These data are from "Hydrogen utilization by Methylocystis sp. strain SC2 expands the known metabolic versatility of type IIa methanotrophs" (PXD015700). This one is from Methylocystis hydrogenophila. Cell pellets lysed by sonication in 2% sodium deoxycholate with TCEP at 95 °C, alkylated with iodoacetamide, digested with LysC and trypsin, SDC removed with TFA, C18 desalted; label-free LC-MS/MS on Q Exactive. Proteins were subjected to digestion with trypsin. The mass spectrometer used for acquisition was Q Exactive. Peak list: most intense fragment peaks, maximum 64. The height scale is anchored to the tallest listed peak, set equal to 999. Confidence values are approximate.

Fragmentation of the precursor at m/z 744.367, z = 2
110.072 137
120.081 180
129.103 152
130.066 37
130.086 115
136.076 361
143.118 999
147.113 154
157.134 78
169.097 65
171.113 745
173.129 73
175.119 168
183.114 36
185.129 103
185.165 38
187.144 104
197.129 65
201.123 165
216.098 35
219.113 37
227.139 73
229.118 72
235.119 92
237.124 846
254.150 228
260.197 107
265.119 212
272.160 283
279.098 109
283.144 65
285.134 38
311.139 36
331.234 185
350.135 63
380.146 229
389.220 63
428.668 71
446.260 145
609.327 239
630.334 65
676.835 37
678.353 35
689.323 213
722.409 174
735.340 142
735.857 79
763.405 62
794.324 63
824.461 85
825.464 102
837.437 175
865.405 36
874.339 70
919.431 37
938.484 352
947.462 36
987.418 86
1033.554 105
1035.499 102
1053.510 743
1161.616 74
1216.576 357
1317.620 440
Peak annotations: {"y1 +K": 147.113, "y2 +L": 260.197, "y3 +A": 331.234, "y4 +D": 446.260, "y5 +Y": 609.327, "y6 +I": 722.409, "y7 +D": 837.437, "y8 +T": 938.484, "y9 +D": 1053.510, "y10 +Y": 1216.576, "y11 +T": 1317.620, "b2 +AV": 171.113, "b3 +T": 272.160, "y1-H2O": 129.103, "y1-NH3": 130.086, "y9-H2O": 1035.499, "b3-H2O": 254.150, "a2": 143.118, "p-NH3(2+)": 735.857, "internal AL-CO": 157.134, "internal VT-CO": 173.129, "internal VT-H2O": 183.114, "internal AL": 185.129, "internal VT": 201.123, "internal DI": 229.118, "internal TY-CO": 237.124, "internal TY": 265.119, "internal YD": 279.098, "internal YDA": 350.135, "internal TYD": 380.146, "Y immonium": 136.076}
Suggested sequence: AVTYDTDIYDALK (99%)
Modified residues: none | Monoisotopic mass: 1486.7191 Da | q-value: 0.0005 | Neutral mass: 1486.719 Da